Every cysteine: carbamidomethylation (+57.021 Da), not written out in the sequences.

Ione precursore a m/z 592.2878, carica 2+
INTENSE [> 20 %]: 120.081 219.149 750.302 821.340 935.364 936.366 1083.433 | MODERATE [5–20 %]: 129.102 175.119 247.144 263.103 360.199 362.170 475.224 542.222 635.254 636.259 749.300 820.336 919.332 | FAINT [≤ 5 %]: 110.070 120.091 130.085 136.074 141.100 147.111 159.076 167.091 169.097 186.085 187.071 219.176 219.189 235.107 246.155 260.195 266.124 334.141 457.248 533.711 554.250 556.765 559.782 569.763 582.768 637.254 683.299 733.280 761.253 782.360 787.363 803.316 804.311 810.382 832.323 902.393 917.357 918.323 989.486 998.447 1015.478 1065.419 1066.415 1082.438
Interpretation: APIDGASDPANR - strong, 90%
Elemental formula: C48H78N16O19; Theoretical neutral mass: 1182.5629 Da; Precursor mass error: -1.6 ppm; Share of listed intensity explained: 6%; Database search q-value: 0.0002; Precursor neutral mass: 1182.561 Da; Order taken from the database: G5-D8, A10-N11
Assigned peaks: {"y1 +R": 175.119, "y3 +AN": 360.199, "y4 +P": 457.248, "y8": 787.363, "y9 +D": 902.393, "y10 +I": 1015.478, "y11 2+ +P": 556.765, "b2 +AP": 169.097, "y10-NH3": 998.447, "a2": 141.100}
Further peaks fit a co-eluting peptide: VFDANCDNAR/2 at m/z 591.25, with y2 246.155, b2 247.144, b3 362.170, y4 475.224, y5 635.254, y6 749.300, y7 820.336, y8 935.364

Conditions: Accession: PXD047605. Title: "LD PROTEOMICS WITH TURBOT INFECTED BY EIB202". Sample species: Scophthalmus maximus. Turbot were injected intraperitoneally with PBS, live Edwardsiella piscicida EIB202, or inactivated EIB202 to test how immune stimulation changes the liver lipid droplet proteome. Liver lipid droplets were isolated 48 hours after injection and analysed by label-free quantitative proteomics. Sample details: material: liver lipid droplets; time: 48 hours post-injection; treatment: PBS injection (control). Peptides were produced with trypsin as the protease. Mass spectrometer: Q Exactive HF. Fragmentation method: HCD.